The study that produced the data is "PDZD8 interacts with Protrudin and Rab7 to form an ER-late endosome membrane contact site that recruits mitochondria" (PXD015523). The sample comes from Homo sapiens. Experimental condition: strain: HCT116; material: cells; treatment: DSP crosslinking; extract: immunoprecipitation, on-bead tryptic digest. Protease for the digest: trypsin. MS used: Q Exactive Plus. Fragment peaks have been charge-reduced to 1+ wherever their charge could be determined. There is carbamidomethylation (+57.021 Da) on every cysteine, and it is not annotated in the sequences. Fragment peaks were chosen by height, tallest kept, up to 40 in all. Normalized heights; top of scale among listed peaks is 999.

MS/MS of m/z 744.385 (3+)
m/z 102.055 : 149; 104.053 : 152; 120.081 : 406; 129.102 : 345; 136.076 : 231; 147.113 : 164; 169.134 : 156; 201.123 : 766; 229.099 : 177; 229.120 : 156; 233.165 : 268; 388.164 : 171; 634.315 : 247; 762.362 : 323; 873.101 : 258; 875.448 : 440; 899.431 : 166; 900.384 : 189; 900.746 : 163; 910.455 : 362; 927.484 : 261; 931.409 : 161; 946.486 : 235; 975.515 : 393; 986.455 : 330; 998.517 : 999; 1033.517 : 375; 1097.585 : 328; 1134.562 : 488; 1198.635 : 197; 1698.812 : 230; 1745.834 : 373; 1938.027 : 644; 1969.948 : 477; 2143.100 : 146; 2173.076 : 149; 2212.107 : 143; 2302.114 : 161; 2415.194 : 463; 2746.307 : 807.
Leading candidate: VAQKELEEAVTSALQQETEK (0.90)
Mods: none
Molecular formula: C94H159N25O37
Calculated mass: 2230.1329 Da
Bonds covered: 8 of 19
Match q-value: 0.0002
Source protein: Microtubule-actin cross-linking factor 1, isoforms 1/2/3/4/5 (MACF1, Q9UPN3)
Location: 3719-3738
Organism: Homo sapiens
Observed mass: 2230.133 Da
Stretches of unproven order: V1-E8, Q15-E19
Ion assignments: 102.06 imm. E, 129.10 y1-H2O, 147.11 y1, 762.36 y6, 875.45 y7, 910.46 b8-NH3, 927.48 b8, 946.49 y8, 998.52 b9, 1033.52 y9, 1097.59 b10, 1134.56 y10, 1198.64 b11